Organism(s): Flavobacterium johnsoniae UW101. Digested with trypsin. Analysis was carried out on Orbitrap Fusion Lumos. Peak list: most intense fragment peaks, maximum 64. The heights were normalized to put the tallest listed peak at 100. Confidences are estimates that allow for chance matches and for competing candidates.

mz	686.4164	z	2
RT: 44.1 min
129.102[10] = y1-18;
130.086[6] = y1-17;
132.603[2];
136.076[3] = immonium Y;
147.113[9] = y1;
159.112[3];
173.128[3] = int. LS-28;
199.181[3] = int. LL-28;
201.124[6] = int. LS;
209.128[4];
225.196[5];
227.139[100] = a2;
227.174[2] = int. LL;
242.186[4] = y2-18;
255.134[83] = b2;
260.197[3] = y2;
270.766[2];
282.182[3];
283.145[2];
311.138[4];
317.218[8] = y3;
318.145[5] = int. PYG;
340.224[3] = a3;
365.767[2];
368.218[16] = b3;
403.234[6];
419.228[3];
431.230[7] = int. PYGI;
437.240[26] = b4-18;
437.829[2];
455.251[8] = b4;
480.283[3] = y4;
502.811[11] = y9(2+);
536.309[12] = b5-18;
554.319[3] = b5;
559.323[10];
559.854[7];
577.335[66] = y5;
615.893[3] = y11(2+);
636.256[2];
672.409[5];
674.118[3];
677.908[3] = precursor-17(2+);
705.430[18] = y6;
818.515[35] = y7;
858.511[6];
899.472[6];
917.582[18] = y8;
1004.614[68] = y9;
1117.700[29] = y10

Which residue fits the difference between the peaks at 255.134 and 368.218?
A residue mass of 113.084, that of leucine or isoleucine (L/I), matches the observed gap of 113.084.

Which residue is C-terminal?
That is lysine (K).

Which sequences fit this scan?
(+26)-DLLSVLKPYGIK
Probability correct: 0.90

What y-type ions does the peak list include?
y1, y2, y3, y4, y5, y6, y7, y8, y9, y10 and y11.